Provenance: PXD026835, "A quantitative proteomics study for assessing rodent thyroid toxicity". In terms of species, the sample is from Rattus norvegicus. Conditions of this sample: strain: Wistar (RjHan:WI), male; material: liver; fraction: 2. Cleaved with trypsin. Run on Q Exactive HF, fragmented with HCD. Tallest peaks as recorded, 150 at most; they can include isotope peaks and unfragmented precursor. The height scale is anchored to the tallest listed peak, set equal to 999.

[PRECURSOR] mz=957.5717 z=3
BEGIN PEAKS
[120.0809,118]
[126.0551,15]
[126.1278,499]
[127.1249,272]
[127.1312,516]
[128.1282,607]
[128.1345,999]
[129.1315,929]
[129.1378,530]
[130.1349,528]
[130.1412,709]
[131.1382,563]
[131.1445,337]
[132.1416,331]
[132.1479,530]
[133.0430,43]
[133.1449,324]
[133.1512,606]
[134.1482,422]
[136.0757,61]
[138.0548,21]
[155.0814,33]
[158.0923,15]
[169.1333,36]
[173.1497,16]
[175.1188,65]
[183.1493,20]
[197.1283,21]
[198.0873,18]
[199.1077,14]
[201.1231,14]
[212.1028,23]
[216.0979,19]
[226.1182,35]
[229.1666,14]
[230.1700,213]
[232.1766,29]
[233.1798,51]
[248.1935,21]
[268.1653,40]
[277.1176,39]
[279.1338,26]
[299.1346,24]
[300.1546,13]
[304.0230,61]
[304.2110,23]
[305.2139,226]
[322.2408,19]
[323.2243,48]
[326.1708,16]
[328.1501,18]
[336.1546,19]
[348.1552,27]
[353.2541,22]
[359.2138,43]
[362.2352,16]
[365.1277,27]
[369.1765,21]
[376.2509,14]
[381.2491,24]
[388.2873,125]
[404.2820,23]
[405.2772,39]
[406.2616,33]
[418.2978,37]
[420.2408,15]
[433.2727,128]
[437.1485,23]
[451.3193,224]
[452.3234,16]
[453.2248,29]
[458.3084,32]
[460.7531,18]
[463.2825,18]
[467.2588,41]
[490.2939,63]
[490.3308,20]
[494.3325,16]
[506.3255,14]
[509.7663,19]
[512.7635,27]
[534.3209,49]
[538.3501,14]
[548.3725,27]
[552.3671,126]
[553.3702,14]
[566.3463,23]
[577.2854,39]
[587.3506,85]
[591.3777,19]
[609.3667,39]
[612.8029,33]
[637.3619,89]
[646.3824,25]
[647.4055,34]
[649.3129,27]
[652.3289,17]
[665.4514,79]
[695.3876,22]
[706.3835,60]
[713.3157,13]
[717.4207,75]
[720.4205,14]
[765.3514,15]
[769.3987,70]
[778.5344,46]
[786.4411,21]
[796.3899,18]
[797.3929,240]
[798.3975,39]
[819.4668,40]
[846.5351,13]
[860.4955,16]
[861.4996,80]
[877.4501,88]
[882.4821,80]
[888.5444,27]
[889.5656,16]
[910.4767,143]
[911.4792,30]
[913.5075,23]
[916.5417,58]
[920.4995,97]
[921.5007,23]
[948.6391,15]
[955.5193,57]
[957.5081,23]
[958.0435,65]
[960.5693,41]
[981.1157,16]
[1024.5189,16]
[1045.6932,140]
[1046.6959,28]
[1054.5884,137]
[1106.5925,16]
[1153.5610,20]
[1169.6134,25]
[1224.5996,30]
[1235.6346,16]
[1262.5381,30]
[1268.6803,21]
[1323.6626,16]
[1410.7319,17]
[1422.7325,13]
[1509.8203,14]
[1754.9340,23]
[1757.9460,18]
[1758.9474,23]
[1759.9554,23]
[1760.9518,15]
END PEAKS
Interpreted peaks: 128.1345: tag reporter, 129.1315: tag reporter, 130.1412: tag reporter, 128.1282: tag reporter, 133.1512: tag reporter, 131.1382: tag reporter, 132.1479: tag reporter, 129.1378: tag reporter, 130.1349: tag reporter, 127.1312: tag reporter, 126.1278: tag reporter, 134.1482: tag reporter, 131.1445: tag reporter, 132.1416: tag reporter, 133.1449: tag reporter, 127.1249: tag reporter, 797.3929: b4, 305.2139: tag ion, 451.3193: y1, 910.4767: b5, 1045.6932: y7, 433.2727: b1, 552.3671: y2, 120.0809: Imm-F, 637.3619: b3, 882.4821: a5, 665.4514: y3, 769.3987: a4, 490.2939: b2, 916.5417: int(PVETGK(tmtpro)), 778.5344: y4, 133.0430: Imm-C(cam), 268.1653: int(PGL), 405.2772: a1, 609.3667: a3, 798.3975: b4 M+1, 911.4792: b5 M+1, 1046.6959: y7 M+1, 365.1277: int(GFC(cam)), 381.2491: int(PGLL), 913.5075: b11++, 591.3777: int(TGK(tmtpro)), 1106.5925: b7, 1235.6346: b8, 326.1708: int(PVE), 494.3325: int(PGLLL), 981.1157: y13++, 452.3234: y1 M+1, 948.6391: y6, 553.3702: y2 M+1, 720.4205: int(ETGK(tmtpro))
Best match: (tmtpro)-QGFC(cam)IPVETGK(tmtpro)PGLLLTK(tmtpro)
Chance of being right: 99%
Mods: a TMTpro tag on the N-terminus, carbamidomethylation on C4, a TMTpro tag on K11 and a TMTpro tag on K18 | Formula: C113[13C]21H223N25[15N]6O34S | Explained intensity: 77% | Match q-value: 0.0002 | Measured neutral mass: 2869.693 Da | Stretches of unproven order: P6-V7, T9-K11, G13-L14